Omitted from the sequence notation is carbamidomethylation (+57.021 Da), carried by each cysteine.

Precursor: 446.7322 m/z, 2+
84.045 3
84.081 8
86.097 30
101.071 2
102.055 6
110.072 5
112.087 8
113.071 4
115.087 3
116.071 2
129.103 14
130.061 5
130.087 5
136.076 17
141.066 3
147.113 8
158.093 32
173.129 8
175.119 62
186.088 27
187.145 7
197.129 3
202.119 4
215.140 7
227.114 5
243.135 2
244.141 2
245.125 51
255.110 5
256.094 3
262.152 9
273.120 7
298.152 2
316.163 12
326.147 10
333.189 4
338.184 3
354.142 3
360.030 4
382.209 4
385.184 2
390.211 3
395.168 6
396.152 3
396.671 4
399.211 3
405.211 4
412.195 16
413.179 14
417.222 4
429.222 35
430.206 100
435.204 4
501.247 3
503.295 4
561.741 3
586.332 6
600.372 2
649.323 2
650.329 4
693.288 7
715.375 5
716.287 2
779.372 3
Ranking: {"IEM(ox)IQSR": "99%"}
Mods: oxidation on M3
Calculated mass: 891.4484 Da
Precursor mass error: +1.6 ppm
Intensity explained: 37%
Observed mass: 891.450 Da
Residues whose order the peaks leave open: none
Annotation:
* 175.119 = y1+
* 245.125 = y2-NH3+
* 158.093 = y1-NH3+
* 86.097 = Imm-L/I
* 262.152 = y2+
* 112.087 = Imm-R-NH3
* 215.140 = a2+
* 102.055 = Imm-E
* 586.332 = y5-CH4SO+
* 715.375 = y6-CH4SO+
* 650.329 = y5+
* 503.295 = y4+
* 84.045 = Imm-E-H2O
* 779.372 = y6+
* 390.211 = y3+
* 243.135 = b2+
* 101.071 = Imm-Q
* 244.141 = y2-H2O+

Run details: The material is from Borreliella burgdorferi. Sample details: run type: fraction series; strain: B31-5A4; extract: total proteome, high pH reversed-phase fractionation; fraction: fraction 6.